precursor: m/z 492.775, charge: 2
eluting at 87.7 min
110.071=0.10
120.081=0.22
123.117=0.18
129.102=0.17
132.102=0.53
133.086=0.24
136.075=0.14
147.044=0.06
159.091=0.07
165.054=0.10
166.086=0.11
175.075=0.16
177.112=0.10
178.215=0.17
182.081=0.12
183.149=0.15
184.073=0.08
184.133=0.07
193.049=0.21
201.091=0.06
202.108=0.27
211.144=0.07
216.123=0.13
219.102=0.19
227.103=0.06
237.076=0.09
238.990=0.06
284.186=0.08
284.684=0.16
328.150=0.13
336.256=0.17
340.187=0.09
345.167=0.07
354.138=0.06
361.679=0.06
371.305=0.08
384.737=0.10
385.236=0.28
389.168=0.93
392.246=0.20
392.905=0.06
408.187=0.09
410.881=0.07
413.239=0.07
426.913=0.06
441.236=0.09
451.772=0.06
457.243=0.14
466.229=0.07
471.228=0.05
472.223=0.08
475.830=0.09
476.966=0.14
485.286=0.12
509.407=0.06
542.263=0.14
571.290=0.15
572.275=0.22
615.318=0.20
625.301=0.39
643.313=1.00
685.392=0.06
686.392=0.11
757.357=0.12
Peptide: TPEIMAPIL
Est. probability: 0.98
Alternatives: none close
Modifications: none
Chemical formula: C45H77N9O13S
Explained intensity: 29%
Cleavages seen: 5 of 8
Species: Homo sapiens
Neutral mass: 983.535 Da
Fragment annotation:
  132.102 y(1)
  328.150 b(3)
  441.236 b(4)
  572.275 b(5)
  643.313 b(6)
  625.301 b(6)-H2O
  413.239 a(4)
  615.318 a(6)
  340.187 PEI internal
  471.228 PEIM internal
  542.263 PEIMA internal

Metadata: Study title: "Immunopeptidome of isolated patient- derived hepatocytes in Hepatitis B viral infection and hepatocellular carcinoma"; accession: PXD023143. In terms of species, the sample is from Homo sapiens. Experimental condition: extract: HLA-I bound peptides (immunoprecipitation). Protease digestion: not performed. The fragmentation method was HCD, and the measurements were made on Orbitrap Fusion Lumos.